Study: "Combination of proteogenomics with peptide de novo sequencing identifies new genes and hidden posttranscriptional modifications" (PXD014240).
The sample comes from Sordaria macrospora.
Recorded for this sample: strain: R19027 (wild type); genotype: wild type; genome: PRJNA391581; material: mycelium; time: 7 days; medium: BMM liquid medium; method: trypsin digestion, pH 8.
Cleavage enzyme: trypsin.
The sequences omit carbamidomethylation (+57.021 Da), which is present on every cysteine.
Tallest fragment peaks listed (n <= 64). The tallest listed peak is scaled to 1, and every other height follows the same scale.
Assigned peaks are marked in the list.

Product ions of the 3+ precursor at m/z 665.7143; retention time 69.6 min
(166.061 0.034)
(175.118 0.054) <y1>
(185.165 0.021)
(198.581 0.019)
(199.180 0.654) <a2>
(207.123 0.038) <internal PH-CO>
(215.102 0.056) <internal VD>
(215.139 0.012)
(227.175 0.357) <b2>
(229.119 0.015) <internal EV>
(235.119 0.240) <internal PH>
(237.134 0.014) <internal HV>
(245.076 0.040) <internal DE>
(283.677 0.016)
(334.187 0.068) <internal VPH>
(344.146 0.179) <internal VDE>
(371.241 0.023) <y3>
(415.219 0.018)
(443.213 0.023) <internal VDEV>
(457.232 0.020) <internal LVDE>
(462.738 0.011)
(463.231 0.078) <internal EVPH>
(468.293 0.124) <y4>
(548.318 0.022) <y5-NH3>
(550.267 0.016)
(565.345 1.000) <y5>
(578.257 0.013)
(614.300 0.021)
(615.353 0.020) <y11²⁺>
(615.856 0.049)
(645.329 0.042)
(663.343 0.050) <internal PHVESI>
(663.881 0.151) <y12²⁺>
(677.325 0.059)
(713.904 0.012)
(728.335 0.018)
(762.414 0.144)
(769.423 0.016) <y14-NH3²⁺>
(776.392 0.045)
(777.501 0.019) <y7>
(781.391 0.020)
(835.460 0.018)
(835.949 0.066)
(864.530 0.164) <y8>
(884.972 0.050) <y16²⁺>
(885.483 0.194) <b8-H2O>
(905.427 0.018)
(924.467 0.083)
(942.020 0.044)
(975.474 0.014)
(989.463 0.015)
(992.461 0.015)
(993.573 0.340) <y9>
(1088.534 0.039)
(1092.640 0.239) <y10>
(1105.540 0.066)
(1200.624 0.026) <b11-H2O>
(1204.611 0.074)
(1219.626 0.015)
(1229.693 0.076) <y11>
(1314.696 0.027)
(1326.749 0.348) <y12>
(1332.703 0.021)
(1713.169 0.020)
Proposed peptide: ILVDEVPHVESIVPPPVR, confident
Mods: none
Elemental formula: C92H151N23O26
Theoretical neutral mass: 1994.1201 Da
Order not fixed by the main ion series: V3-V6, I12-V13, P16-V17